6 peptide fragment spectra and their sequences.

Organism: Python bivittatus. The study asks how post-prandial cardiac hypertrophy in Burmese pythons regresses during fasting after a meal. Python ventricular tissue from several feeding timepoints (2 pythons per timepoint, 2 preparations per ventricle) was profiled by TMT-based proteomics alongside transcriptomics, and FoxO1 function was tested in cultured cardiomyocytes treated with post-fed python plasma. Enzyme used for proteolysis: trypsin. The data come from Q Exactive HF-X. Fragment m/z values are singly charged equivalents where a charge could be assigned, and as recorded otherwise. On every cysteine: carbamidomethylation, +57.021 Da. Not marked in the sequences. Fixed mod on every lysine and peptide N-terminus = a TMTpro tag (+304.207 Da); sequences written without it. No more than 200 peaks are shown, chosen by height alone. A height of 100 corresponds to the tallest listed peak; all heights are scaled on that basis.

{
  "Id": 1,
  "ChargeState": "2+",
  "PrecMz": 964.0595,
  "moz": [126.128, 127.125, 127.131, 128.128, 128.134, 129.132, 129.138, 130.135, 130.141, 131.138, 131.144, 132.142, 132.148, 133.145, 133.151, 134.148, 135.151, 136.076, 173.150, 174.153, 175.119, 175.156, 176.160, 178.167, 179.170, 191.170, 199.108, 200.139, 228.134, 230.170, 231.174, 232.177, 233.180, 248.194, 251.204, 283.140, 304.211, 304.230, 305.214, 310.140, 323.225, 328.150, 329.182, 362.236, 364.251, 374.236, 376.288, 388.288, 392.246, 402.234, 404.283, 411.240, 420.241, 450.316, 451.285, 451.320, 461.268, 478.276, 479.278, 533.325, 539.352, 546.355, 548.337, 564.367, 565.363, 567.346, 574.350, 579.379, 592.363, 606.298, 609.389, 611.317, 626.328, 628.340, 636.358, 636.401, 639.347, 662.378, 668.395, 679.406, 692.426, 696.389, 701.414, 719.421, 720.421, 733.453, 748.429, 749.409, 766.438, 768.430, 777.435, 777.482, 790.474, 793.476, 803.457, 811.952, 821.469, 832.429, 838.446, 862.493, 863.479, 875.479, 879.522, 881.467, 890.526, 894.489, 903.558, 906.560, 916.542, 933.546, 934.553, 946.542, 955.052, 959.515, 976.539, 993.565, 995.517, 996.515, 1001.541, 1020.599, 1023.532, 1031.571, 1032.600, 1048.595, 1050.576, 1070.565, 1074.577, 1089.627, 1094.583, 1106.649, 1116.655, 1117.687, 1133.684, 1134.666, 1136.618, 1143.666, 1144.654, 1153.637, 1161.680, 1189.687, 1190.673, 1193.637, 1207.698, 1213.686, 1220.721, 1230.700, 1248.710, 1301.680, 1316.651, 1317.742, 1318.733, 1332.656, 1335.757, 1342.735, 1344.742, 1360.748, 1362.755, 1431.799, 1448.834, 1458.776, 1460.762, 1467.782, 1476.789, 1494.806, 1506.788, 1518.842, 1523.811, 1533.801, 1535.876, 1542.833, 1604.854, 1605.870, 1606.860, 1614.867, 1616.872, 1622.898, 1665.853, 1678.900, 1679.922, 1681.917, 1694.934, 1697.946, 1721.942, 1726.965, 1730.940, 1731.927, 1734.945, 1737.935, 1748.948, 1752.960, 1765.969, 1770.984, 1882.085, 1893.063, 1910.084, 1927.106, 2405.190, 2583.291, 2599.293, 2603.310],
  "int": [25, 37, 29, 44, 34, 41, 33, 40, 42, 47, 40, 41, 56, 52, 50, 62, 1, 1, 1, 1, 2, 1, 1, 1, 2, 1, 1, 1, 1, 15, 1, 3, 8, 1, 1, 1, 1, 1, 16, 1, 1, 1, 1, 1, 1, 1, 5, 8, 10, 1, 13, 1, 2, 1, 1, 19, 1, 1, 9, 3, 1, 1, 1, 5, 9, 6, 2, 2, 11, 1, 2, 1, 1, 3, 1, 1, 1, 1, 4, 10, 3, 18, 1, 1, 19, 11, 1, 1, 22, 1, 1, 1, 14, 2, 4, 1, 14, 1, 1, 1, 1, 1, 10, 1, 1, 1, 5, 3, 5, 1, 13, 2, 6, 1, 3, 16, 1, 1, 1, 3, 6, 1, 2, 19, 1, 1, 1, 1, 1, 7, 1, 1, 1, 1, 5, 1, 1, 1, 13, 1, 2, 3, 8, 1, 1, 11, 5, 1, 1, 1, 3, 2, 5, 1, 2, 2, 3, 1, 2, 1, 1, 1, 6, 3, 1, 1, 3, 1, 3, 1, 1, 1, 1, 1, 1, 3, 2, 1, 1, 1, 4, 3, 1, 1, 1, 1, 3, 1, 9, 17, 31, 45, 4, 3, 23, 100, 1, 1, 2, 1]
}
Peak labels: 1927.106 (prec), 134.148 (reporter), 132.148 (reporter), 133.145 (reporter), 133.151 (reporter), 131.138 (reporter), 128.128 (reporter), 130.141 (reporter), 132.142 (reporter), 129.132 (reporter), 130.135 (reporter), 131.144 (reporter), 127.125 (reporter), 128.134 (reporter), 129.138 (reporter), 127.131 (reporter), 126.128 (reporter), 766.438 (y4), 451.320 (y1), 1048.595 (b7), 720.421 (b4), 993.565 (y6), 305.214 (whole tag), 821.469 (b5), 1161.680 (b8), 934.553 (b6), 1230.700 (b9-H2O), 592.363 (b3), 392.246 (b1), 679.406 (y3), 879.522 (y5), 565.363 (y2), 479.278 (b2), 1207.698 (y8), 1106.649 (y7), 955.052 (prec-H2O++), 1476.789 (b11), 564.367 (a3), 1248.710 (b9), 916.542 (b6-H2O), 1335.757 (y9), 803.457 (b5-H2O), 976.539 (y6-NH3), 692.426 (a4), 1362.755 (b10), 906.560 (a6), 1535.876 (y11), 1318.733 (y9-NH3), 1020.599 (a7), 793.476 (a5), 1344.742 (b10-H2O), 574.350 (b3-H2O), 1190.673 (y8-NH3), 1448.834 (y10), 1133.684 (a8), 461.268 (b2-H2O), 1089.627 (y7-NH3), 451.285 (a2), 749.409 (y4-NH3), 364.251 (a1), 1458.776 (b11-H2O), 662.378 (y3-NH3), 748.429 (y4-H2O), 329.182 (internal-SLQ), 548.337 (y2-NH3), 1031.571 (b7-NH3), 1143.666 (b8-H2O), 1518.842 (y11-NH3), 862.493 (y5-NH3), 1317.742 (y9-H2O), 135.151 (reporter), 1144.654 (b8-NH3), 1189.687 (y8-H2O), 1220.721 (a9)
Best candidate: SSLQTLNLSNNK (0.99)
Order not fixed by the main ion series: none

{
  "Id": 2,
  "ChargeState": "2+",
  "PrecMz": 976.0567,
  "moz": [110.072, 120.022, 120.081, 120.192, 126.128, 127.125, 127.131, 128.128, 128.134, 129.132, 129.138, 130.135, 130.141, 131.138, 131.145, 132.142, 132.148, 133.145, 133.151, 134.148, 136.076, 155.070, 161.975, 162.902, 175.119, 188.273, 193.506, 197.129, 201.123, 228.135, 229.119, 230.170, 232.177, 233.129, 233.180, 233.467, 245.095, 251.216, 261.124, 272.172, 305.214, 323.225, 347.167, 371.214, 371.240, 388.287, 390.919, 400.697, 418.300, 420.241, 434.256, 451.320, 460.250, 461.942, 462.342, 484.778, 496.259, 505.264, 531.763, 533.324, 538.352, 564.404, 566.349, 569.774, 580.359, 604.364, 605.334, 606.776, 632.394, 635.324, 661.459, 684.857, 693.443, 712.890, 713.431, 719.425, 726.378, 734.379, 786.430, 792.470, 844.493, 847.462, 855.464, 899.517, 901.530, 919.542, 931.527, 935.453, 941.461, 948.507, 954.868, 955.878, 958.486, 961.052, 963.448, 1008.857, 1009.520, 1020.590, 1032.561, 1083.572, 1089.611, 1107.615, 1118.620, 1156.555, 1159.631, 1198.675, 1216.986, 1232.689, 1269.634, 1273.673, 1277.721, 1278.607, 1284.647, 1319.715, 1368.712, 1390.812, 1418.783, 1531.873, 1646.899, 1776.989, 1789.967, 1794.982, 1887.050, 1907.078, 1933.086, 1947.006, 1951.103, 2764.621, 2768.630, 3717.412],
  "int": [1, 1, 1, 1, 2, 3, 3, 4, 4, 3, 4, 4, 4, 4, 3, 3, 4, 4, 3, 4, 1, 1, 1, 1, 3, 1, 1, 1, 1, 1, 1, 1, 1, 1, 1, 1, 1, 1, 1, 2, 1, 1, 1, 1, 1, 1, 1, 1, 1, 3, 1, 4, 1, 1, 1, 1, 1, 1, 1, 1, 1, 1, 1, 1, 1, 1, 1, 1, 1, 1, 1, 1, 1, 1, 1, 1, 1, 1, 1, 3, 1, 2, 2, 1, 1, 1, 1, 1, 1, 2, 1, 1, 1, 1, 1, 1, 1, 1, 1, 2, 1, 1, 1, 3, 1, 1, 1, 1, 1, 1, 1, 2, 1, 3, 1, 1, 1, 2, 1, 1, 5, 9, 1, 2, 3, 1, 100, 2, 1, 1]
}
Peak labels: 1951.103 (prec), 134.148 (reporter), 133.145 (reporter), 131.138 (reporter), 132.148 (reporter), 130.141 (reporter), 128.134 (reporter), 129.138 (reporter), 130.135 (reporter), 128.128 (reporter), 131.145 (reporter), 1319.715 (y13), 132.142 (reporter), 127.125 (reporter), 133.151 (reporter), 129.132 (reporter), 127.131 (reporter), 175.119 (y1), 420.241 (b1), 126.128 (reporter), 1531.873 (y15), 632.394 (b3), 533.324 (b2), 305.214 (whole tag), 1418.783 (y14), 1776.989 (b15), 1032.561 (y10), 1277.721 (b10), 719.425 (b4), 1089.611 (b8-H2O), 460.250 (y4), 919.542 (b6), 1107.615 (b8), 1020.590 (b7), 901.530 (b6-H2O), 844.493 (y8), 347.167 (y3), 1232.689 (y12), 1390.812 (b11), 931.527 (y9)
Best candidate: DLVSSLTSGLLTIGDR (0.90)
Order not fixed by the main ion series: S5-L6, G9-L10, G14-D15

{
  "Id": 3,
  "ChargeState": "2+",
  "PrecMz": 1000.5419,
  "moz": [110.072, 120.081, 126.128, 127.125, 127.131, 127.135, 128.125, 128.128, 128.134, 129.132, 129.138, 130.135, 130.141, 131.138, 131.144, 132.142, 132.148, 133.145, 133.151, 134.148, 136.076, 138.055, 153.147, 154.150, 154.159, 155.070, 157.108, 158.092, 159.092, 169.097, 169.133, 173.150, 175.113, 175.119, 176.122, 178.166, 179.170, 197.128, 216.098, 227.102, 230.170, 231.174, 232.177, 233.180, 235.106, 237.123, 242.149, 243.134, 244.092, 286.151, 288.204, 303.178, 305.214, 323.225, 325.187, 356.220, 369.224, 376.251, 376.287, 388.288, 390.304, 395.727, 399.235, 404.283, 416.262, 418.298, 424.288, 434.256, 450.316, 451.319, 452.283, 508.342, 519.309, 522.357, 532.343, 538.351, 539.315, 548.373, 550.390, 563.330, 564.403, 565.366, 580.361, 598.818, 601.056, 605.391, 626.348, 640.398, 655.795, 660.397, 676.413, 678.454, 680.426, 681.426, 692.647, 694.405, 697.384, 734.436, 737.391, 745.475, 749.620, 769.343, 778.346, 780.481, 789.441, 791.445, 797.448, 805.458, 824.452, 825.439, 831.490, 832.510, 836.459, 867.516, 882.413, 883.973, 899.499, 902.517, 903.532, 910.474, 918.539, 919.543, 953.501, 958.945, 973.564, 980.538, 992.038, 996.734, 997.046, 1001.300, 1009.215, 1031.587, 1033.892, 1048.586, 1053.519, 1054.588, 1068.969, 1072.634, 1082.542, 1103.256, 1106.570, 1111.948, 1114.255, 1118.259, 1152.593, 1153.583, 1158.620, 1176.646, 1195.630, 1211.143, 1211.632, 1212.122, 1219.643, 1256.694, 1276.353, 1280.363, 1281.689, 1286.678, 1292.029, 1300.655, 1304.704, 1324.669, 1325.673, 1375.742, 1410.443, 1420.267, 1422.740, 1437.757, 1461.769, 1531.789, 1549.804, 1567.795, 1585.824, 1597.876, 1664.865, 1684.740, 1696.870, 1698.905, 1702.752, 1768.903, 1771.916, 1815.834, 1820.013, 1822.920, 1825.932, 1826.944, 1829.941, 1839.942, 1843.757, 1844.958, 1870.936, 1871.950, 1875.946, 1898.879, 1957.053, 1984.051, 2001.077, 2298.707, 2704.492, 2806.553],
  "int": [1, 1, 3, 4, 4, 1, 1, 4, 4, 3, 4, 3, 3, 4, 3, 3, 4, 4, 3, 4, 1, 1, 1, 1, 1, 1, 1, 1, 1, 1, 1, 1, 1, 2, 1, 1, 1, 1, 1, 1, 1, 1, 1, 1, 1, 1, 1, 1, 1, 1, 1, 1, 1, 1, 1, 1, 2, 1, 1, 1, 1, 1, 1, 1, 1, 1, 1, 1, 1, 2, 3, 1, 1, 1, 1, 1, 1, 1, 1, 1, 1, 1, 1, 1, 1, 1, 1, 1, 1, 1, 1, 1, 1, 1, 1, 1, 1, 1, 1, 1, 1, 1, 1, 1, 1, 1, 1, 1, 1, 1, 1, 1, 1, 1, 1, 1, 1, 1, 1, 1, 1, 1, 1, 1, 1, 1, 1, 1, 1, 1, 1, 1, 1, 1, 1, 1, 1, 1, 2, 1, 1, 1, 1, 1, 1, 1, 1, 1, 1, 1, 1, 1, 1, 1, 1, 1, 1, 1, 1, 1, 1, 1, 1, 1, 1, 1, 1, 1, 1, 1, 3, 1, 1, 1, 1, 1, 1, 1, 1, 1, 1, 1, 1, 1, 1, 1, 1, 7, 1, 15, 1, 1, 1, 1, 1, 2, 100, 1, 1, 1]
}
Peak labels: 128.134 (reporter), 128.128 (reporter), 131.138 (reporter), 132.148 (reporter), 134.148 (reporter), 133.145 (reporter), 129.138 (reporter), 127.125 (reporter), 127.131 (reporter), 132.142 (reporter), 129.132 (reporter), 130.135 (reporter), 126.128 (reporter), 130.141 (reporter), 131.144 (reporter), 133.151 (reporter), 452.283 (b1), 1082.542 (b7), 175.119 (y1), 992.038 (prec-NH3++), 676.413 (y5), 1461.769 (y12), 305.214 (whole tag), 539.315 (b2), 1437.757 (b10), 825.439 (b5), 697.384 (b4), 1195.630 (b8), 1324.669 (b9), 424.288 (a1), 626.348 (b3), 120.081 (imm F), 805.458 (y6), 563.330 (y4), 953.501 (b6), 918.539 (y7), 416.262 (y3), 303.178 (y2), 286.151 (y2-NH3), 158.092 (y1-NH3), 797.448 (a5), 1286.678 (y10-NH3), 176.122 (y1 isotope), 399.235 (y3-NH3), 1567.795 (b11-NH3), 1158.620 (y9-NH3), 157.108 (y1-H2O), 128.125 (reporter), 127.135 (reporter)
Best candidate: FSSAQQELELFLQR (0.90)
Order not fixed by the main ion series: none

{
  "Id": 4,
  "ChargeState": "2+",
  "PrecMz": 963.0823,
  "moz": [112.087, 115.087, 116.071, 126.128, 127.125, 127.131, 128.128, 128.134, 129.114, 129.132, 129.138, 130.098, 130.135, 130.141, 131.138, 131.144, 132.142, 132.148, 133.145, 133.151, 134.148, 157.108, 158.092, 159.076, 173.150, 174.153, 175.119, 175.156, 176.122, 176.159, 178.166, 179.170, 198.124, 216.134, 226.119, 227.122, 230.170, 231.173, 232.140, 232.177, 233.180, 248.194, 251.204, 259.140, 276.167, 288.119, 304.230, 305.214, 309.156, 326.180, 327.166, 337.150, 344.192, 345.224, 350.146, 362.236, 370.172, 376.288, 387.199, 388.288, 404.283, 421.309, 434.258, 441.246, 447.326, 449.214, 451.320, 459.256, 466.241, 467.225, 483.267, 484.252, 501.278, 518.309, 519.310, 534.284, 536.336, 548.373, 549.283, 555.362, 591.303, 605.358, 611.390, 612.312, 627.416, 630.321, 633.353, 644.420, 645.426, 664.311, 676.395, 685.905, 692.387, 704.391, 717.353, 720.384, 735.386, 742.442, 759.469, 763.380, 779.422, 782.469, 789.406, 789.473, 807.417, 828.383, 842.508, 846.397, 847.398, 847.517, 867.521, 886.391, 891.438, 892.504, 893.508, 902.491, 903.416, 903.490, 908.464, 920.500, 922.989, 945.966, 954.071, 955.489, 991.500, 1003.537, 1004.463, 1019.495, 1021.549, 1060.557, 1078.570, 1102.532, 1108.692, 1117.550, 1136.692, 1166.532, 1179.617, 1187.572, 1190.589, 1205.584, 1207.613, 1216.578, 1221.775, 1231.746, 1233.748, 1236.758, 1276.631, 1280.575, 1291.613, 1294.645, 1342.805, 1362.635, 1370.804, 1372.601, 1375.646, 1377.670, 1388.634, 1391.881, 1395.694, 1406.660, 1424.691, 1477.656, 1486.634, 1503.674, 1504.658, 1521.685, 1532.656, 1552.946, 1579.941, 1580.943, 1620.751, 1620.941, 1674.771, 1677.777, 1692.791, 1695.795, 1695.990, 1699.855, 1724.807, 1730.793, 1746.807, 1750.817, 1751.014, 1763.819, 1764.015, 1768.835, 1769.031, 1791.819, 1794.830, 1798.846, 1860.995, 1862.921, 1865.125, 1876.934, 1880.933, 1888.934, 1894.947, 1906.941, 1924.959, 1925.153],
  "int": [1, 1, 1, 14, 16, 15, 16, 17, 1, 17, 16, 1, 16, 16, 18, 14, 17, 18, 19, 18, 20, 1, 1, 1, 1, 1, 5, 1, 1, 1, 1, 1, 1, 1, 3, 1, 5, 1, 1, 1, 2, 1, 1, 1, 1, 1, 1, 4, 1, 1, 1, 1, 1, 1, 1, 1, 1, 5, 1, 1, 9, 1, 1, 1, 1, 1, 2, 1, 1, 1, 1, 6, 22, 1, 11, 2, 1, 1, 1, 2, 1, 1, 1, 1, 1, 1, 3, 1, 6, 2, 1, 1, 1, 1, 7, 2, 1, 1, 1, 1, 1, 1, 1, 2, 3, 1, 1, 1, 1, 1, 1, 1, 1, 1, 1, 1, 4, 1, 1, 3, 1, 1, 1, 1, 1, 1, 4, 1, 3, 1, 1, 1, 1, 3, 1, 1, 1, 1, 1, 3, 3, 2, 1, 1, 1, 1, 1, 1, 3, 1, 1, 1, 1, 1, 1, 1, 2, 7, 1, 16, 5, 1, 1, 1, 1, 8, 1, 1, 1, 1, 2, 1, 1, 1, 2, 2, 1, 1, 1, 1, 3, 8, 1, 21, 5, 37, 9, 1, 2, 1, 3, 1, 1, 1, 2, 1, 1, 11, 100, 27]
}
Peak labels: 1925.153 (prec), 134.148 (reporter), 133.145 (reporter), 132.148 (reporter), 131.138 (reporter), 133.151 (reporter), 132.142 (reporter), 128.134 (reporter), 129.132 (reporter), 130.135 (reporter), 127.125 (reporter), 128.128 (reporter), 130.141 (reporter), 129.138 (reporter), 127.131 (reporter), 126.128 (reporter), 131.144 (reporter), 1391.881 (y10), 175.119 (y1), 305.214 (whole tag), 534.284 (b3), 555.362 (y5), 789.473 (y7), 1136.692 (b6), 954.071 (prec-H2O++), 1370.804 (b8), 232.140 (y2), 158.092 (y1-NH3), 867.521 (b12-NH3++), 1221.775 (y8), 685.905 (b8++), 112.087 (imm R-NH3), 176.122 (y1 isotope), 704.391 (b5), 345.224 (y3), 1233.748 (b7), 157.108 (y1-H2O), 676.395 (a5), 847.517 (b11++), 362.236 (b1), 591.303 (b4), 1342.805 (a8), 1108.692 (a6), 129.114 (imm R), 782.469 (y12++), 611.390 (y8++)
Best candidate: GGDGIKPHPIIGR (0.90)
Order not fixed by the main ion series: G2-D3, P9-I10

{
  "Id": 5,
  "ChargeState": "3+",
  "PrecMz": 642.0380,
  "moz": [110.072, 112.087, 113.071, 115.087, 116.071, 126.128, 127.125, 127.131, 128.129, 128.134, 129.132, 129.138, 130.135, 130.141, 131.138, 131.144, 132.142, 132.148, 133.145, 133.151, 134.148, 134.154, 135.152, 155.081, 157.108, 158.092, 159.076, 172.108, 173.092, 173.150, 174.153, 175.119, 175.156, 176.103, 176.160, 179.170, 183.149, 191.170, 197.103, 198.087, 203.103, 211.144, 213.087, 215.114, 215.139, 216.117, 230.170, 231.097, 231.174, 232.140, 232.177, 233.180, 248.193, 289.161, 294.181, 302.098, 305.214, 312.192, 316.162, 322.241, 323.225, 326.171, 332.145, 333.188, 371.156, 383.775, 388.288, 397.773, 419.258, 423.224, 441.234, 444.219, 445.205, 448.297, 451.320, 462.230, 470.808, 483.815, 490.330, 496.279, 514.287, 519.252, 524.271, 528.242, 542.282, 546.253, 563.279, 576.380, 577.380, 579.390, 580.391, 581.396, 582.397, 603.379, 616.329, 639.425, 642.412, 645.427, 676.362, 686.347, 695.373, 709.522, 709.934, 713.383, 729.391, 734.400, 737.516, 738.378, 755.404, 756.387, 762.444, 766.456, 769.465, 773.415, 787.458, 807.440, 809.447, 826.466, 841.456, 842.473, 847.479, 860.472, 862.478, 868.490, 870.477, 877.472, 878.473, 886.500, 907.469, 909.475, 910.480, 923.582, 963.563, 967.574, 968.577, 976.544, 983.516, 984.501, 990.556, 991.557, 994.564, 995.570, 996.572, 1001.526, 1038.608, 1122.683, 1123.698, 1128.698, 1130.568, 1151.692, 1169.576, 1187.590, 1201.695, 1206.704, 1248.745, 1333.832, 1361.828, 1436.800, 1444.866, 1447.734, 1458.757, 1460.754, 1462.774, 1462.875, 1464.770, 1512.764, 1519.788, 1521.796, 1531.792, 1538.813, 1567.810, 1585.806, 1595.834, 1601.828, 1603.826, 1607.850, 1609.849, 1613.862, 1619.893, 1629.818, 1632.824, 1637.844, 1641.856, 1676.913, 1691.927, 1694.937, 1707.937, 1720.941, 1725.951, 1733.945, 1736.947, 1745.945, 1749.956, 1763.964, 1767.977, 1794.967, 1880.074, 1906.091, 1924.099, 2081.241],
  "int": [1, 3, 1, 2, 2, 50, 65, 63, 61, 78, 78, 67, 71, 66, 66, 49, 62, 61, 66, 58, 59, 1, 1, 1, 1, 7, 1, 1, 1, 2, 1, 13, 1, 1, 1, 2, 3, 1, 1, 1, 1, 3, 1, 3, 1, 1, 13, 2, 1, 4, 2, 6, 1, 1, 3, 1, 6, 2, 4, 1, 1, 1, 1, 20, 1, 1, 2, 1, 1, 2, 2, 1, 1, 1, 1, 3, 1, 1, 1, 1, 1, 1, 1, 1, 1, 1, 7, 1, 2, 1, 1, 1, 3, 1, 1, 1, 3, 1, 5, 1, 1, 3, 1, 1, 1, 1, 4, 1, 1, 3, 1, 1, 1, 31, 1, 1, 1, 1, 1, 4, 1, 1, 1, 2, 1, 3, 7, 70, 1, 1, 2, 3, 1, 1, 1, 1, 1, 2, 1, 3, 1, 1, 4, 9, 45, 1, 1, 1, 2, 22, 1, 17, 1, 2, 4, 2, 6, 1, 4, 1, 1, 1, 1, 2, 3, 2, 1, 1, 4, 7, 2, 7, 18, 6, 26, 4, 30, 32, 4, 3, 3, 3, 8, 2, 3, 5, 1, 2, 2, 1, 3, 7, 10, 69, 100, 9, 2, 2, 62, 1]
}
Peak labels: 129.132 (reporter), 128.134 (reporter), 130.135 (reporter), 886.500 (y8), 129.138 (reporter), 130.141 (reporter), 133.145 (reporter), 131.138 (reporter), 127.125 (reporter), 127.131 (reporter), 1924.099 (prec), 132.142 (reporter), 132.148 (reporter), 128.129 (reporter), 134.148 (reporter), 133.151 (reporter), 126.128 (reporter), 131.144 (reporter), 1038.608 (b4), 773.415 (y7), 1151.692 (b5), 333.188 (y3), 1187.590 (y11), 175.119 (y1), 1001.526 (y9), 563.279 (y5), 158.092 (y1-NH3), 305.214 (whole tag), 1361.828 (b7), 676.362 (y6), 1248.745 (b6), 737.516 (b1), 316.162 (y3-NH3), 1444.866 (b8-H2O), 232.140 (y2), 112.087 (imm R-NH3), 215.114 (y2-NH3), 923.582 (b3), 756.387 (y7-NH3), 462.230 (y4), 709.522 (a1), 294.181 (internal-PLT-H2O), 868.490 (y8-H2O), 312.192 (internal-PLT), 441.234 (internal-PLTE), 1462.875 (b8), 1130.568 (y10), 984.501 (y9-NH3), 1333.832 (a7), 157.108 (y1-H2O), 1123.698 (a5), 546.253 (y5-NH3), 397.773 (b2++), 755.404 (y7-H2O), 1169.576 (y11-H2O), 332.145 (internal-TET), 542.282 (internal-PLTET), 134.154 (reporter), 983.516 (y9-H2O), 787.458 (b9-H2O++), 444.219 (y4-H2O), 302.098 (internal-GED), 326.171 (internal-DLP), 135.152 (reporter), 445.205 (y4-NH3), 216.117 (y2-NH3 isotope)
Best candidate: KGEDLPLTETGR (0.99)
Order not fixed by the main ion series: none

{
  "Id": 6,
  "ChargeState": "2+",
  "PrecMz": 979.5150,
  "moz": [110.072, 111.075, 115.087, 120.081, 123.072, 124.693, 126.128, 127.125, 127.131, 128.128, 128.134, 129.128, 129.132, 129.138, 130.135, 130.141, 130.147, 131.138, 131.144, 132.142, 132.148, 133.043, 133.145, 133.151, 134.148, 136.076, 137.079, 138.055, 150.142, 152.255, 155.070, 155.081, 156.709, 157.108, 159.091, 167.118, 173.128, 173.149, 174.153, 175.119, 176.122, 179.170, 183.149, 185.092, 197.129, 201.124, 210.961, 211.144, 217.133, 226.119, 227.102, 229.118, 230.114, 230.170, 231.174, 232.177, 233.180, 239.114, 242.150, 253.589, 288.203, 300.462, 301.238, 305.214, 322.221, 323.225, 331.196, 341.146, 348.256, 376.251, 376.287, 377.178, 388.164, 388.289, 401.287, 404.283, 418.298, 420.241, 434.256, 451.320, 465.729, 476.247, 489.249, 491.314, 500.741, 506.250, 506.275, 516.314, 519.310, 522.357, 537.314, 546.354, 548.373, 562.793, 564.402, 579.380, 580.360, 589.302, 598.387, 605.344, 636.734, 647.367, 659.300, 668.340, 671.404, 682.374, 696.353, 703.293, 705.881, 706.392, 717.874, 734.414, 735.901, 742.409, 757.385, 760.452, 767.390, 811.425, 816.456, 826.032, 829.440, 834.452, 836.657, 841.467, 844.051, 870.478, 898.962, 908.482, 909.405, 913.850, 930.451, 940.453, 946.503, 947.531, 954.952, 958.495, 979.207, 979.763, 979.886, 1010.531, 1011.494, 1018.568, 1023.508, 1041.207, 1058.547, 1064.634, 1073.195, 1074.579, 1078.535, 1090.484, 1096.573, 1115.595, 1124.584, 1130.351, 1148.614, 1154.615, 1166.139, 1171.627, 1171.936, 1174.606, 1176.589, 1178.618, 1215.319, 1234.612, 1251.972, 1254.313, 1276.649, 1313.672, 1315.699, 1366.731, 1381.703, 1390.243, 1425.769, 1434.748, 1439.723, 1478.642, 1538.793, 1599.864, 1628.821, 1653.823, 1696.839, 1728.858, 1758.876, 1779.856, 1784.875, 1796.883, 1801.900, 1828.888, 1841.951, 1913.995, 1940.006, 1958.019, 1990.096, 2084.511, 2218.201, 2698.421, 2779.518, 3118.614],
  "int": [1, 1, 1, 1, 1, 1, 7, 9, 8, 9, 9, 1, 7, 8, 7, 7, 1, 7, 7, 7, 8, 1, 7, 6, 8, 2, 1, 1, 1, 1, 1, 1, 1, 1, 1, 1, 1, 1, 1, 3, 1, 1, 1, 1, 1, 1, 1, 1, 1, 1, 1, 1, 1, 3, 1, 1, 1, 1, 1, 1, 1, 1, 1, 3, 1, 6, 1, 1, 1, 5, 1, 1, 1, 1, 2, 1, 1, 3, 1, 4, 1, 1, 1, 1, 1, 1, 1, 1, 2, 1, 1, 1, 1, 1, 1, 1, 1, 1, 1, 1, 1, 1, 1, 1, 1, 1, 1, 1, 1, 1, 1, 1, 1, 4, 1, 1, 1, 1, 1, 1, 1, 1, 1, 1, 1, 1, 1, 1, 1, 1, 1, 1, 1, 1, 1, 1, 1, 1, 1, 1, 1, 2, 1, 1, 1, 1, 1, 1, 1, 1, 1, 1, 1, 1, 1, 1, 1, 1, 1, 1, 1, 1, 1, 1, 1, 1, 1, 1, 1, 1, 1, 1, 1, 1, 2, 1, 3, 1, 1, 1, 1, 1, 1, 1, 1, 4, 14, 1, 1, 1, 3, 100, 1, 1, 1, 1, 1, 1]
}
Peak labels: 1958.019 (prec), 128.134 (reporter), 128.128 (reporter), 127.125 (reporter), 127.131 (reporter), 134.148 (reporter), 129.138 (reporter), 132.148 (reporter), 133.145 (reporter), 131.138 (reporter), 129.132 (reporter), 126.128 (reporter), 130.135 (reporter), 132.142 (reporter), 130.141 (reporter), 131.144 (reporter), 133.151 (reporter), 420.241 (b1), 175.119 (y1), 1538.793 (y13), 305.214 (whole tag), 1439.723 (y12), 1018.568 (y9), 519.310 (b2), 136.076 (imm Y), 811.425 (b4), 1124.584 (b7), 1011.494 (b6), 682.374 (b3), 834.452 (y7), 940.453 (b5), 1276.649 (y11), 947.531 (y8), 506.275 (y4), 1434.748 (b10-H2O), 706.392 (y6), 605.344 (y5), 176.122 (y1 isotope), 1234.612 (b8-H2O), 129.128 (reporter), 489.249 (y4-NH3), 491.314 (a2), 130.147 (reporter), 157.108 (y1-H2O), 137.079 (imm Y isotope)
Best candidate: DVYEEAIQTVMTVR (0.90)
Order not fixed by the main ion series: M11-V13